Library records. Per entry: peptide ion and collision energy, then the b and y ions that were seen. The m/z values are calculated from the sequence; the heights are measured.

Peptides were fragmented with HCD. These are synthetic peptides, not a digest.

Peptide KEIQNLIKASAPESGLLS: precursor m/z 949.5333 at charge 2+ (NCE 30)
840.4700	100 [b16++]
839.4985	87 [b7]
702.3668	75 [y7]
897.0120	52 [b17++]
1196.6997	51 [b11]
783.9279	48 [b15++]
726.4145	46 [b6]
371.2289	36 [b3]
258.1448	28 [b2]
1059.5681	25 [y11]
1038.6306	23 [b9]
755.4172	20 [b14++]
219.1339	19 [y2]
1125.6626	19 [b10]
773.4039	16 [y8]
967.5935	16 [b8]
711.9012	14 [b13++]
499.2875	13 [b4]
613.3304	13 [b5]
1172.6521	12 [y12]
476.2715	6 [y5]
1422.7952	6 [b13]
1399.7792	4 [y14]

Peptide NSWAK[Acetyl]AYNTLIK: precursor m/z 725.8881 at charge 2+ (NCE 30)
1063.6146	100 [y9]
822.4720	77 [y7]
992.5775	74 [y8]
388.1616	47 [b3]
751.4349	41 [y6]
625.3506	24 [y10++]
147.1128	20 [y1]
202.0822	19 [b2]
1249.6940	19 [y10]
260.1969	16 [y2]
459.1987	11 [b4]
588.3715	11 [y5]
496.7924	10 [y8++]
474.3286	5 [y4]
532.3110	5 [y9++]
629.3042	5 [b5]
373.2809	3 [y3]

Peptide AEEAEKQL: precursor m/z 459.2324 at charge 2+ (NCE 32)
201.0870	100 [b2]
330.1296	25 [b3]
388.2554	25 [y3]
717.3777	25 [y6]
260.1605	14 [y2]
132.1019	13 [y1]
588.3351	13 [y5]
517.2980	9 [y4]
786.3629	7 [b7]
401.1667	6 [b4]
530.2093	6 [b5]

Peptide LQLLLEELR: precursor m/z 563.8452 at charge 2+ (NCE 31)
885.5404	100 [y7]
242.1499	65 [b2]
772.4564	46 [y6]
659.3723	39 [y5]
355.2340	20 [b3]
546.2882	18 [y4]
288.2030	9 [y2]
417.2456	7 [y3]
175.1190	5 [y1]
1013.5990	4 [y8]
468.3181	3 [b4]

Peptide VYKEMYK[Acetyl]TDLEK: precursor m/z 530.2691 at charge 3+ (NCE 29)
745.3658	100 [y11++]
663.8341	71 [y10++]
605.3141	37 [y5]
1198.5660	23 [y9]
775.4196	20 [y6]
147.1128	13 [y1]
389.2395	13 [y3]
938.4829	13 [y7]
1069.5234	13 [y8]
504.2664	11 [y4]
276.1554	7 [y2]
469.7451	7 [y7++]
651.3171	7 [b5]
263.1390	5 [b2]
388.2134	3 [y6++]
520.2766	3 [b4]
303.1607	1 [y5++]

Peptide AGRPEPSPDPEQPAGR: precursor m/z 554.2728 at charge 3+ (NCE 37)
754.3842	100 [y7]
400.2303	87 [y4]
511.2623	67 [b5]
907.4268	66 [b9]
695.3471	58 [b7]
528.2889	41 [y5]
377.6957	31 [y7++]
657.3315	24 [y6]
285.1670	21 [b3]
303.1775	8 [y3]
175.1190	7 [y1]
304.6612	7 [b6++]
200.6188	6 [y4++]
232.1404	6 [y2]
382.2197	6 [b4]
869.4112	6 [y8]
640.2993	5 [y12++]
966.4639	5 [y9]
348.1772	4 [b7++]
1133.5222	4 [b11]
256.1348	3 [b5++]
608.3151	3 [b6]
129.0659	2 [b2]
396.7036	2 [b8++]
454.2170	2 [b9++]
483.7356	2 [y9++]
502.7434	1 [b10++]

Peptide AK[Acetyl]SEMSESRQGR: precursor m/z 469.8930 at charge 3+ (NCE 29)
583.7646	100 [y10++]
242.1499	9 [b2]
540.2485	9 [y9++]
475.7273	8 [y8++]
668.8173	7 [y11++]
302.1697	4 [y5++]
410.2070	2 [y7++]
329.1819	1 [b3]

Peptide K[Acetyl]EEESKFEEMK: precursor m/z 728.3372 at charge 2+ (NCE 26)
1156.5190	100 [y9]
147.1128	99 [y1]
278.1533	99 [y2]
300.1554	99 [b2]
1178.5211	53 [b9]
429.1980	43 [b3]
1027.4764	41 [y8]
898.4339	40 [y7]
683.3069	38 [y5]
558.2406	30 [b4]
578.7632	29 [y9++]
1285.5616	28 [y10]
407.1959	25 [y3]
1309.5616	24 [b10]
536.2385	22 [y4]
1049.4786	18 [b8]
589.7642	16 [b9++]
811.4019	16 [y6]
645.2726	6 [b5]
773.3676	6 [b6]
643.2845	4 [y10++]

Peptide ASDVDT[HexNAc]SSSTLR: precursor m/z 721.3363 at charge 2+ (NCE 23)
373.1718	100 [b4]
650.3468	88 [y6]
274.1034	82 [b3]
563.3148	57 [y5]
1069.5007	54 [y8]
488.1987	53 [b5]
476.2827	25 [y4]
159.0764	20 [b2]
175.1190	16 [y1]
954.4738	16 [y7]
389.2507	14 [y3]
288.2030	10 [y2]
584.7882	4 [y9++]

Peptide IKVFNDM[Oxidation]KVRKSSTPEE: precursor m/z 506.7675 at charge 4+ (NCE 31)
148.0604	100 [y1]
626.3365	27 [b16+++]
242.1863	24 [b2]
550.9714	23 [b14+++]
768.8698	17 [y13++]
583.3223	13 [b15+++]
341.2547	10 [b3]
637.6595	9 [y16+++]
374.1558	8 [y3]
594.9612	8 [y15+++]
546.2995	7 [b9++]
580.8171	6 [y10++]
717.3930	6 [b6]
825.9534	5 [b14++]
842.4040	4 [y14++]
277.1030	2 [y2]
654.3348	2 [y11++]
711.8483	2 [y12++]
624.3501	1 [b10++]

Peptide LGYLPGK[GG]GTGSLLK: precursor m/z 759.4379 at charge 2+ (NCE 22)
1071.6157	100 [y10]
536.3115	70 [y10++]
334.1761	51 [b3]
592.8535	24 [y11++]
447.2602	23 [b4]
675.4036	9 [y7]
674.3852	8 [y12++]
702.8959	8 [y13++]
843.4723	6 [b7]
974.5629	5 [y9]
147.1128	3 [y1]
1184.6997	3 [y11]
1371.7631	3 [b13]
260.1969	2 [y2]
517.3344	2 [y5]
544.3130	2 [b5]
1258.6790	2 [b12]
373.2809	1 [y3]
618.3821	1 [y6]
917.5414	1 [y8]

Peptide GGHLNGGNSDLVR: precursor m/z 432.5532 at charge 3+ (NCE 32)
387.2714	100 [y3]
274.1874	63 [y2]
502.2984	53 [y4]
589.3304	49 [y5]
175.1190	48 [y1]
252.1091	39 [b3]
593.2791	24 [b7]
365.1932	20 [b4]
479.2361	15 [b5]
703.3734	14 [y6]
536.2576	9 [b6]
707.3220	8 [b8]
115.0502	6 [b2]
194.1394	5 [y3++]
354.1646	3 [b8++]
909.3809	3 [b10]
297.1432	2 [b7++]
397.6806	2 [b9++]

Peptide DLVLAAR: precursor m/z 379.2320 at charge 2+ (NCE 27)
430.2773	100 [y4]
529.3456	94 [y5]
229.1183	53 [b2]
317.1932	33 [y3]
175.1190	11 [y1]
328.1867	9 [b3]
246.1561	5 [y2]
265.1765	2 [y5++]

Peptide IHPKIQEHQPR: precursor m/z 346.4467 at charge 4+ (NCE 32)
272.1717	100 [y2]
175.1190	65 [y1]
251.1503	60 [b2]
518.2883	53 [y8++]
400.2303	47 [y3]
378.2122	46 [y9+++]
537.2892	36 [y4]
454.2408	35 [y7++]
566.8147	30 [y9++]
794.3904	30 [y6]
666.3318	27 [y5]
907.4744	18 [y7]
423.8985	17 [y10+++]
269.1483	16 [y4++]
397.6988	9 [y6++]
136.5895	5 [y2++]
371.2051	5 [b9+++]
333.6695	3 [y5++]
197.1322	2 [b5+++]
345.8613	2 [y8+++]
476.2980	2 [b4]
1035.5695	1 [y8]